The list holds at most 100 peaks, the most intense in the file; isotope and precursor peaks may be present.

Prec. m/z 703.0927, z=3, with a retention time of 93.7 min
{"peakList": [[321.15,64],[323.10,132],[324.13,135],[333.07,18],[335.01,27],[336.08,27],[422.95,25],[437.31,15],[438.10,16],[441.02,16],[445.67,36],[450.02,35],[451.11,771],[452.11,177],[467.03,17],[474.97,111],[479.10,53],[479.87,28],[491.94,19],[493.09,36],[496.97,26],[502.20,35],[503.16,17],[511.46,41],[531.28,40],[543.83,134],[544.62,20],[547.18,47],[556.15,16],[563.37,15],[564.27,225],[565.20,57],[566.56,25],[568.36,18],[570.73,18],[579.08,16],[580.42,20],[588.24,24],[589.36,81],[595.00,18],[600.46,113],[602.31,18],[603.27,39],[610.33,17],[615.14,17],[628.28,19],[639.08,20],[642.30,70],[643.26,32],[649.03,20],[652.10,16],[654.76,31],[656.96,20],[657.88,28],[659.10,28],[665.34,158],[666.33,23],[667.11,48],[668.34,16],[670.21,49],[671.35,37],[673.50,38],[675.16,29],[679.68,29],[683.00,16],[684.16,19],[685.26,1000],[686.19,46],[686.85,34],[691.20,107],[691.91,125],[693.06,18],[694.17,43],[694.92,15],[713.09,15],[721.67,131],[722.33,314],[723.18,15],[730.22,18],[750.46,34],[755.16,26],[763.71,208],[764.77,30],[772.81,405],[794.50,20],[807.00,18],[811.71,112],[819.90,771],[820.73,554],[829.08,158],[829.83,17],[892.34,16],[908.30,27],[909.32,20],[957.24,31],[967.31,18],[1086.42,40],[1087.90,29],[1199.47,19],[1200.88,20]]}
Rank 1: (tmtpro)-LIAQNLELNETIK(tmtpro)
Assignment confidence: 99%
Runners-up: none
PTMs: a TMTpro tag on the N-terminus and a TMTpro tag on K13
Error: +0.8 ppm
Matched intensity: 43%
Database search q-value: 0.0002
Source protein: Kinesin-like protein KIF11 (KIF11, P52732)
Position in protein: 891-903
Species: Homo sapiens
Measured neutral mass: 2106.256 Da
Peaks accounted for:
451.11: y1
564.27: y2
665.34: y3
794.50: y4
908.30: y5
511.46: y6++
531.28: b2
1086.42: b7
543.83: b7++
600.46: b8++
722.33: b10++
772.81: b11++
829.08: b12++
819.90: b12-H2O++
452.11: y1 M+1
565.20: y2 M+1
666.33: y3 M+1

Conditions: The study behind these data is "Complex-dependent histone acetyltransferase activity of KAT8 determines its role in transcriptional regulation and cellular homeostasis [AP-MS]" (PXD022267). Organism of origin: Homo sapiens. Conditions of this sample: strain: THP-1; material: cells, anti-FLAG immunoprecipitate; treatment: anti-FLAG pull-down; mixed bait: parental, FLAG-KANSL2, FLAG-KANSL3, FLAG-KAT8. Proteins were subjected to digestion with trypsin. The mass spectrometer used was Orbitrap Fusion Lumos, with CID as the fragmentation method. MS2 resolution: low (0.5 m/z tolerance).